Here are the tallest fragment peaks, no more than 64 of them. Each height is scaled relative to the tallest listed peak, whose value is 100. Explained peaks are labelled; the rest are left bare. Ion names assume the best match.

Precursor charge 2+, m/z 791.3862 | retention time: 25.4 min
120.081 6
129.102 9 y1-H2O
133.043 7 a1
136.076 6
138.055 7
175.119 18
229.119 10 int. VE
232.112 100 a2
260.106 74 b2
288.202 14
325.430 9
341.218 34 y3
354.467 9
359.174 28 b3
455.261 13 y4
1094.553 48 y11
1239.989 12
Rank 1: C(cam)VVEPAAGDLDNPPK
Confidence in the match: fairly confident
Mods: carbamidomethylation on C1
Chemical formula: C67H108N18O24S
Calculated mass: 1580.7505 Da
Matched intensity: 80%
Bond coverage: 5 of 14
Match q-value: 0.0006
Precursor neutral mass: 1580.758 Da

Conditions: This sample is of Mus musculus origin. Experimental condition: strain: GAN-KP gastric cancer cells; material: extracellular vesicles from conditioned medium. The proteins had been digested by trypsin. The instrument in this experiment was Q Exactive.